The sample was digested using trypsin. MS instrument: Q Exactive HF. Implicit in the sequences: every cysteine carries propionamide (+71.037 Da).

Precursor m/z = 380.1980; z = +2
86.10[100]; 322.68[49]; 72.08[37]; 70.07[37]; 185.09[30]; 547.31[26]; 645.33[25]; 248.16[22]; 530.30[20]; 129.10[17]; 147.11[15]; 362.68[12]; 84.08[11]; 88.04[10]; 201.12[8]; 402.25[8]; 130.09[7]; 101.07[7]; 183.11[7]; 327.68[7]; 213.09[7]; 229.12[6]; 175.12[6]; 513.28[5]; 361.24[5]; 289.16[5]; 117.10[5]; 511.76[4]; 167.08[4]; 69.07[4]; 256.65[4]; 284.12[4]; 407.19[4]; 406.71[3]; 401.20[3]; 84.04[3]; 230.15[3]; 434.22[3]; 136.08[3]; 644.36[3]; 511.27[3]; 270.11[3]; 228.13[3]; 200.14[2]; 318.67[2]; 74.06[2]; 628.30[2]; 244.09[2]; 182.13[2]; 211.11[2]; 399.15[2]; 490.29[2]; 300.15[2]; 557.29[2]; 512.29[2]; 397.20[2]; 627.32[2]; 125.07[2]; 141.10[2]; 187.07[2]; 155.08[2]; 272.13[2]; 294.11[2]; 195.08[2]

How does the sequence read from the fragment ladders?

In neutral form, the 2+ precursor at m/z 380.1980 has a mass of 758.381 Da.

From the C-terminus, the y series, with water plus one proton (19.018) as its origin:
y1 147.11: +128.09 = K
y2 248.16: +101.05 = T
y3 361.24: +113.08 = L/I
y4 490.29: +129.05 = E
y5 547.31: +57.02 = G
y6 644.36: +97.05 = P
Gap from the last y ion to MH+: 115.03 = D

Take a proton (1.007) as the start and read the b series from the N-terminus:
b2 213.09: +212.08 = tentatively D + P, order unknown
b3 270.11: +57.02 = G
b4 399.15: +129.04 = E
Interval from the last b ion to the full peptide (MH+ less H2O): 342.23 = an unread stretch

Spectrum assigned to DPGELTK (calc. 758.381 Da). Caveat: nothing in these steps tells L from I.

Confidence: secure, 99%
Peak assignments: 147.11: y1, 248.16: y2, 361.24: y3, 490.29: y4, 547.31: y5, 644.36: y6, 322.68: y6²⁺, 213.09: b2, 270.11: b3, 399.15: b4, 129.10: y1-H2O, 130.09: y1-NH3, 230.15: y2-H2O, 195.08: b2-H2O, 88.04: a1, 185.09: a2, 155.08: PG internal, 187.07: GE internal, 284.12: PGE internal, 300.15: GEL internal, 397.20: PGEL internal, 401.20: GELT internal, 70.07: imm. P, 74.06: imm. T, 84.04: imm. E-H2O, 84.08: imm. K-NH3, 86.10: imm. L/I